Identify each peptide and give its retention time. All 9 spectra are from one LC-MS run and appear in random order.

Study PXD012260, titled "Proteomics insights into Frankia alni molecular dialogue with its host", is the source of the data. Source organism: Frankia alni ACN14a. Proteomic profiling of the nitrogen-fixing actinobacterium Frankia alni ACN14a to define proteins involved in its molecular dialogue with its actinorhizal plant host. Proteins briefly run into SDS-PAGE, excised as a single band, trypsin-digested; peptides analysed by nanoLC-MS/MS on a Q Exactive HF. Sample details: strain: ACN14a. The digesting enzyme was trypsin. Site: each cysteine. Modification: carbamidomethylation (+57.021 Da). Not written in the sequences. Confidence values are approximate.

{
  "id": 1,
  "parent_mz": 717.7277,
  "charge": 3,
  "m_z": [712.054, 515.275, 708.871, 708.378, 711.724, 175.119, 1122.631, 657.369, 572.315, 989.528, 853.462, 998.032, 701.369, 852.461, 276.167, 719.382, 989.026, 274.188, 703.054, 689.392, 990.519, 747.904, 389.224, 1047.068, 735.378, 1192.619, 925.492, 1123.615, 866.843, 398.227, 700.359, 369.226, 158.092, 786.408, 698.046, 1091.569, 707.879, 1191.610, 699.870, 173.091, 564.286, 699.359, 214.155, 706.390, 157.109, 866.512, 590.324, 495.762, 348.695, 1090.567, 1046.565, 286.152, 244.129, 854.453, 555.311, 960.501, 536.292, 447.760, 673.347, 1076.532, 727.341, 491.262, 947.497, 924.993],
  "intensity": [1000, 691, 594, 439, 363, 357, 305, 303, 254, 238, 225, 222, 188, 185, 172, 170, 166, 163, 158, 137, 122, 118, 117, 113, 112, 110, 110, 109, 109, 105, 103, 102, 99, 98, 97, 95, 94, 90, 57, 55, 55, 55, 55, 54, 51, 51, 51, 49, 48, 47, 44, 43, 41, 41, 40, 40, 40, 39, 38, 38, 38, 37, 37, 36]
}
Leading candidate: RTSHITVVVESREPVSAAGR, very high, 99%
Fragment matches: 712.054 = precursor-NH3^3, 515.275 = y10^2, 711.724 = precursor-H2O^3, 175.119 = y1, 1122.631 = b10, 657.369 = y7, 989.528 = y19-NH3^2, 998.032 = y19^2, 719.382 = y14-H2O^2, 989.026 = b19^2, 747.904 = b13^2, 389.224 = b7-H2O^2, 1192.619 = b11-NH3, 925.492 = y9-NH3, 398.227 = b7^2, 158.092 = y1-NH3, 786.408 = y8, 157.109 = y1-H2O, 348.695 = b6^2, 286.152 = y3-NH3, 960.501 = b18^2, 447.760 = b8^2, 947.497 = y18^2, 924.993 = b17^2
tR = 22.8 min

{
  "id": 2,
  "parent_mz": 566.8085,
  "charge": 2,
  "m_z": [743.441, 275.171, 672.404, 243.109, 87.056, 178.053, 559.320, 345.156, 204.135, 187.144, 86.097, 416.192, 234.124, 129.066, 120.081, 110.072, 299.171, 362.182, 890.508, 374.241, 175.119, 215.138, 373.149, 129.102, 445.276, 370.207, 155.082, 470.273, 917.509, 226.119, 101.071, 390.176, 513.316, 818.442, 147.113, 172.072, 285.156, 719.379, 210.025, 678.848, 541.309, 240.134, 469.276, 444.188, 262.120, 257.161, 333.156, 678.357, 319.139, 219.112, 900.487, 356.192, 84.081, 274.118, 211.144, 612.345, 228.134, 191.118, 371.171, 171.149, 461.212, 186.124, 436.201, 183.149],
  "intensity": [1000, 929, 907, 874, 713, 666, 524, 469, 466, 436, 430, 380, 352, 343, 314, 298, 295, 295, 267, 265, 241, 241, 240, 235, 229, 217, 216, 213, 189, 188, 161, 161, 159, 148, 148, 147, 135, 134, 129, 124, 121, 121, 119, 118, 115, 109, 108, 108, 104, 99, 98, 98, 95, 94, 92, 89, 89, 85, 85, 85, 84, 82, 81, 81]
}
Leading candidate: AGNFALNAVAGK, very high, 99%
Fragment matches: 743.441 = y8, 275.171 = y3, 672.404 = y7, 243.109 = b3, 87.056 = imm(N), 559.320 = y6, 204.135 = y2, 86.097 = imm(L/I), 234.124 = int(NF-CO), 129.066 = b2, 120.081 = imm(F), 299.171 = int(ALN), 362.182 = a4, 890.508 = y9, 374.241 = y4, 373.149 = b4-NH3, 129.102 = y1-H2O, 445.276 = y5, 370.207 = int(ALNA), 101.071 = a2, 390.176 = b4, 147.113 = y1, 172.072 = int(GN), 285.156 = int(NAV), 444.188 = b5-NH3, 262.120 = int(NF), 257.161 = y3-H2O, 333.156 = int(NFA), 319.139 = int(GNF), 219.112 = int(FA), 356.192 = int(NAVA), 84.081 = imm(K-NH3), 228.134 = int(LN), 191.118 = int(FA-CO), 461.212 = b5, 186.124 = y2-H2O
tR = 38.0 min

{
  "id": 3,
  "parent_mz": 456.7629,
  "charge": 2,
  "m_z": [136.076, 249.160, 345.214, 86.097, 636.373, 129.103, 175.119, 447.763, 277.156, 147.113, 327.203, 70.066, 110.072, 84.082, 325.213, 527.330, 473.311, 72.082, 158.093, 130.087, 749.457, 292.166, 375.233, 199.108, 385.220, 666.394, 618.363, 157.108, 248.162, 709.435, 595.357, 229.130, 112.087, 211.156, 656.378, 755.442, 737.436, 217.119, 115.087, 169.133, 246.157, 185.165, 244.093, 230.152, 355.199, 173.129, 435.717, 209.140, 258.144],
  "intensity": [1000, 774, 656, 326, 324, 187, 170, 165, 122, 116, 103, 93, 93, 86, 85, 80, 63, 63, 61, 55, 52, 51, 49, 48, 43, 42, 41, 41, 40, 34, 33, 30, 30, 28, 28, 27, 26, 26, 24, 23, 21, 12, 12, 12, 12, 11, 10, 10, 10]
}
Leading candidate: YIYKPTK, very high, 99%
Fragment matches: 136.076 = imm(Y), 249.160 = a2, 345.214 = y3, 86.097 = imm(L/I), 636.373 = y5, 129.103 = y1-H2O, 447.763 = precursor-H2O^2, 277.156 = b2, 147.113 = y1, 327.203 = y3-H2O, 70.066 = imm(P), 84.082 = imm(K-NH3), 473.311 = y4, 130.087 = y1-NH3, 749.457 = y6, 292.166 = int(YK), 375.233 = y6^2, 199.108 = int(PT), 618.363 = y5-H2O, 248.162 = y2, 230.152 = y2-H2O
Probable co-eluting peptide: RVEPLAAR (2+, m/z 456.28): 175.119 = y1, 246.157 = y2, 385.220 = b3, 527.330 = y5, 595.357 = b5, 656.378 = y6, 666.394 = b6, 737.436 = b7, 755.442 = y7
tR = 14.6 min

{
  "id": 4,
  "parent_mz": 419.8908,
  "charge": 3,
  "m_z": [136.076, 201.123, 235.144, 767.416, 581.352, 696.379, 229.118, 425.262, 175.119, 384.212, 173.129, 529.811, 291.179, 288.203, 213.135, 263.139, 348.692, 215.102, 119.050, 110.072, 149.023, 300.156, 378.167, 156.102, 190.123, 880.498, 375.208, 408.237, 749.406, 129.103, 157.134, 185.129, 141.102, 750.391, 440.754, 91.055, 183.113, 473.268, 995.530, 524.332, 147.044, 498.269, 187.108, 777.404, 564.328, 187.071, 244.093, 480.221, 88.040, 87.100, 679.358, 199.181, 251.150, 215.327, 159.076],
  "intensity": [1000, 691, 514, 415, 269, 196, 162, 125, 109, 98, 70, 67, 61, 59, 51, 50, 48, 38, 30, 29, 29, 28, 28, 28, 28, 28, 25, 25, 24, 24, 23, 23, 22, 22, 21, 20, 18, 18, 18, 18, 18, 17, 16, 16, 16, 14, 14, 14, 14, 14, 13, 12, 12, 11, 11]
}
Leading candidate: YVDIADGVHLR, very high, 99%
Fragment matches: 136.076 = imm(Y), 201.123 = int(DI-CO), 235.144 = a2, 767.416 = y7, 581.352 = y5, 696.379 = y6, 229.118 = int(DI), 425.262 = y3, 175.119 = y1, 384.212 = y7^2, 291.179 = y5^2, 288.203 = y2, 213.135 = y3^2, 263.139 = b2, 348.692 = y6^2, 215.102 = int(VD), 110.072 = imm(H), 300.156 = int(DIA), 378.167 = b3, 880.498 = y8, 375.208 = y7-H2O^2, 408.237 = y3-NH3, 749.406 = y7-H2O, 157.134 = int(IA-CO), 185.129 = int(IA), 750.391 = y7-NH3, 440.754 = y8^2, 995.530 = y9, 524.332 = y4, 498.269 = y9^2, 187.108 = int(VD-CO), 564.328 = y5-NH3, 187.071 = int(AD), 244.093 = int(ADG), 88.040 = imm(D), 679.358 = y6-NH3, 251.150 = int(HL), 159.076 = int(AD-CO)
tR = 39.5 min

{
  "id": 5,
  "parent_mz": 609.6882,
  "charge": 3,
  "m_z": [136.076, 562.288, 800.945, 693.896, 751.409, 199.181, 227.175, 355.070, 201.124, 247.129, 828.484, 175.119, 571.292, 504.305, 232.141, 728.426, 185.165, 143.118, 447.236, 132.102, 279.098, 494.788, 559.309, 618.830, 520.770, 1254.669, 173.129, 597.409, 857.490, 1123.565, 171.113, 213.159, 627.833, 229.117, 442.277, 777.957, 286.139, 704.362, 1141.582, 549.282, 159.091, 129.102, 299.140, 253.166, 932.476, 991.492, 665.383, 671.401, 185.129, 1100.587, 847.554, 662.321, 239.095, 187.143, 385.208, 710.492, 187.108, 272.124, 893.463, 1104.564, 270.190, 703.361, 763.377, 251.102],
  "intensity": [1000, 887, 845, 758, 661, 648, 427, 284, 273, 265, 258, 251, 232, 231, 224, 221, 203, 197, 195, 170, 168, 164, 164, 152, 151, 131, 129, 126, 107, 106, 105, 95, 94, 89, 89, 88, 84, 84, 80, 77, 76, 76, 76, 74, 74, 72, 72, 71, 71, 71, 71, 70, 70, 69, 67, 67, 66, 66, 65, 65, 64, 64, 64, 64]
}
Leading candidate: LLVDGLVESGFVRPVAR, very high, 99%
Fragment matches: 800.945 = y15^2, 693.896 = y13^2, 751.409 = y14^2, 199.181 = a2, 227.175 = b2, 175.119 = y1, 494.788 = y9^2, 559.309 = y10^2, 857.490 = y16^2, 442.277 = y4, 286.139 = int(DGL), 665.383 = y12^2, 1100.587 = y10-NH3, 385.208 = int(LVDG), 272.124 = int(VDG)
Probable co-eluting peptide: LRPHPYEFTLYYDI (3+, m/z 609.64): 132.102 = y1, 247.129 = y2, 270.190 = b2, 504.305 = b4, 893.463 = b7, 1141.582 = b9, 1254.669 = b10
tR = 54.0 min

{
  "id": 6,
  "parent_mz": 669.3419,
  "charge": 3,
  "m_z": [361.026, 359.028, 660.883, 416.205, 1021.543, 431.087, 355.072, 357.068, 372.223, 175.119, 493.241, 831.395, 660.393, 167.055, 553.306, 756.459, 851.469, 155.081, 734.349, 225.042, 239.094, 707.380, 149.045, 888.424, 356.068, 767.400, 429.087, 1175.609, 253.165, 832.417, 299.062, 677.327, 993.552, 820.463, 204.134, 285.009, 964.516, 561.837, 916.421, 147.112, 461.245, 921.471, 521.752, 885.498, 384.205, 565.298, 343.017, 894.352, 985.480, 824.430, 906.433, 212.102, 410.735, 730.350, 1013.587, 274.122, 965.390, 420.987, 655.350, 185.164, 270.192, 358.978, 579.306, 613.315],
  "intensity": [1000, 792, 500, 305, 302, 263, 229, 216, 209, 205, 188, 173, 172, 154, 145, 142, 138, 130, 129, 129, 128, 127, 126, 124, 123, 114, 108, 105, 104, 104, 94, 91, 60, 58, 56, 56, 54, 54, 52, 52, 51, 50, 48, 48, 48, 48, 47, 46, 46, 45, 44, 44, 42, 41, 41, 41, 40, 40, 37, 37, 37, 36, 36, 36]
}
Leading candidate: IRPGEPGLGSGPGPGGTM(ox)PAGK, very high, 99%
Fragment matches: 416.205 = y9^2, 1021.543 = b11, 372.223 = y4, 175.119 = b3-H2O^2, 493.241 = y11^2, 831.395 = y9, 553.306 = b5, 734.349 = y8, 707.380 = b7, 888.424 = y10, 767.400 = y9-CH4SO, 1175.609 = b13, 253.165 = b2-NH3, 677.327 = y7, 993.552 = a11, 820.463 = b8, 204.134 = y2, 964.516 = b10, 147.112 = y1, 461.245 = y11-CH4SO^2, 921.471 = y11-CH4SO, 521.752 = y12^2, 384.205 = y9-CH4SO^2, 985.480 = y11, 824.430 = y10-CH4SO, 212.102 = int(GPG), 410.735 = b8^2, 270.192 = b2, 579.306 = b13-H2O^2
tR = 25.4 min

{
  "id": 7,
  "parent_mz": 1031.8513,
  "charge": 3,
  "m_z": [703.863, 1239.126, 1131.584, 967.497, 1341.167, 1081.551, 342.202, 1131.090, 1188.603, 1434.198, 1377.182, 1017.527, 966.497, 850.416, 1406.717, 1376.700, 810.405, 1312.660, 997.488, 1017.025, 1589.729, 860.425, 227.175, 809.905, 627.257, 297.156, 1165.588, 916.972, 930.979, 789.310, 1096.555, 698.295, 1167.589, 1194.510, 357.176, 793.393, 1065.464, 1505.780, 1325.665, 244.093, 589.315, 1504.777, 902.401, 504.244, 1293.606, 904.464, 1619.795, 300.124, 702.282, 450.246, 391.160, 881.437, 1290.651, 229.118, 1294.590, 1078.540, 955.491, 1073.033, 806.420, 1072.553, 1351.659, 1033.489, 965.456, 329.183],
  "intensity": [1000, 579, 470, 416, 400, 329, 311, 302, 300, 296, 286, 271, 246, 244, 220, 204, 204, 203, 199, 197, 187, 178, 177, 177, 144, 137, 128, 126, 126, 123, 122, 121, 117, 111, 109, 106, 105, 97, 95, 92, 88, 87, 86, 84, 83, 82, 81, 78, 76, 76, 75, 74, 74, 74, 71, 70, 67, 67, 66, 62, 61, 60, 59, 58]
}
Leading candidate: LLDAGFTDVEVTLTPDPARFEQVEQFR, very high, 99%
Fragment matches: 703.863 = y11^2, 1239.126 = y21^2, 1131.584 = y19^2 13C, 967.497 = y16^2, 1341.167 = y23^2, 1081.551 = y18^2, 342.202 = b3, 1131.090 = y19^2, 1188.603 = y20^2, 1434.198 = y25^2, 1017.527 = y17^2 13C, 1406.717 = y11, 1376.700 = y24^2, 810.405 = y13^2 13C, 1312.660 = y22^2, 1017.025 = y17^2, 860.425 = y14^2, 227.175 = b2, 809.905 = y13^2, 916.972 = y15^2, 357.176 = int(EQV), 244.093 = int(DAG), 504.244 = int(FEQV), 450.246 = y3, 391.160 = int(DAGF), 229.118 = int(LD), 1073.033 = y18-NH3^2, 806.420 = y6, 1072.553 = y18-H2O^2
tR = 57.9 min

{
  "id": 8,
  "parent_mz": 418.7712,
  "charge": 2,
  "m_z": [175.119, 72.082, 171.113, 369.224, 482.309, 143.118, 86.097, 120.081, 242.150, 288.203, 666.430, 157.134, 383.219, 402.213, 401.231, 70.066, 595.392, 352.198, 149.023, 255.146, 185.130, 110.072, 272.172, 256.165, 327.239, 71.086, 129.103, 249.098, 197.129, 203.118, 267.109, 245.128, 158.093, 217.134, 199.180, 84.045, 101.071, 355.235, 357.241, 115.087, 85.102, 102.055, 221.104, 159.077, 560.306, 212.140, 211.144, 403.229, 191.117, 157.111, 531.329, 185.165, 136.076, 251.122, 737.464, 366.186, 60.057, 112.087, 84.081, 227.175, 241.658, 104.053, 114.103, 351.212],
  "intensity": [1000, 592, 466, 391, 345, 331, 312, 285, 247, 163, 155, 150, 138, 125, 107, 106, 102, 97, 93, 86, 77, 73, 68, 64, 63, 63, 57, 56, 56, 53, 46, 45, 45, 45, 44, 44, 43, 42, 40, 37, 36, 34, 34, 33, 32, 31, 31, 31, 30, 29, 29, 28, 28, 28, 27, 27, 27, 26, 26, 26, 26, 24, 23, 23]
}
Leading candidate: VAAILPPR, very high, 99%
Fragment matches: 175.119 = y1, 72.082 = imm(V), 171.113 = b2, 369.224 = y3, 482.309 = y4, 143.118 = a2, 86.097 = imm(L/I), 242.150 = b3, 666.430 = y6, 157.134 = int(AI-CO), 70.066 = imm(P), 595.392 = y5, 352.198 = y3-NH3, 255.146 = y2-NH3, 185.130 = int(AI), 272.172 = y2, 256.165 = int(AAI), 327.239 = a4, 158.093 = y1-NH3, 199.180 = int(IL-CO), 355.235 = b4, 211.144 = int(LP), 737.464 = y7, 112.087 = imm(R-NH3), 227.175 = int(IL), 241.658 = y4^2, 351.212 = y3-H2O
tR = 33.2 min

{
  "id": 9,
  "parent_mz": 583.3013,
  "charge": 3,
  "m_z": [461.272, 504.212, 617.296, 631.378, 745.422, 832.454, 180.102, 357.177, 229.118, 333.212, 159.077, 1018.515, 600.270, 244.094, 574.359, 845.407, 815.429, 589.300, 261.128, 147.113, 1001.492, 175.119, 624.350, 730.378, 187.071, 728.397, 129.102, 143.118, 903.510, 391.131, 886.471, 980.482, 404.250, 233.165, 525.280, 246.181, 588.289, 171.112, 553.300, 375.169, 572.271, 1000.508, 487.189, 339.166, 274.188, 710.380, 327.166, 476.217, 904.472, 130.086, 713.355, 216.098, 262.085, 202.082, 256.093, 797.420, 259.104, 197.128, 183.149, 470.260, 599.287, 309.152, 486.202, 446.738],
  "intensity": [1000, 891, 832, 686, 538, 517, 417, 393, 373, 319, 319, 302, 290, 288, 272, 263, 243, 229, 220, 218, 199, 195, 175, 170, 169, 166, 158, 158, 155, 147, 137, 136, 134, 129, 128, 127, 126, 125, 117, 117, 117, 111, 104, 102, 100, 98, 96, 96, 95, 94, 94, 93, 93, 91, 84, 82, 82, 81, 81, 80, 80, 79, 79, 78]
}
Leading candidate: LM(ox)NELIDASNGLGASVK, very high, 99%
Fragment matches: 461.272 = y5, 504.212 = b4, 617.296 = b5, 631.378 = y7, 745.422 = y8, 832.454 = y9, 357.177 = int(NEL), 229.118 = int(ID), 333.212 = y3, 159.077 = int(AS), 1018.515 = y11, 600.270 = b5-NH3, 244.094 = int(NE), 574.359 = y6, 845.407 = b7, 815.429 = y9-NH3, 589.300 = a5, 261.128 = b2, 147.113 = y1, 1001.492 = y11-NH3, 730.378 = b6, 187.071 = int(DA), 728.397 = y8-NH3, 129.102 = y1-H2O, 143.118 = int(GL-CO), 391.131 = int(M(ox)NE), 886.471 = y10-NH3, 404.250 = y4, 246.181 = y2, 171.112 = int(GL), 553.300 = b5-CH4SO, 375.169 = b3, 1000.508 = y11-H2O, 487.189 = b4-NH3, 339.166 = int(NEL-H2O), 476.217 = a4, 130.086 = y1-NH3, 713.355 = b6-NH3, 216.098 = int(GAS), 262.085 = int(M(ox)N), 202.082 = int(SN), 259.104 = int(SNG), 197.128 = b2-CH4SO, 470.260 = int(NELI), 599.287 = b5-H2O, 486.202 = b4-H2O
tR = 47.0 min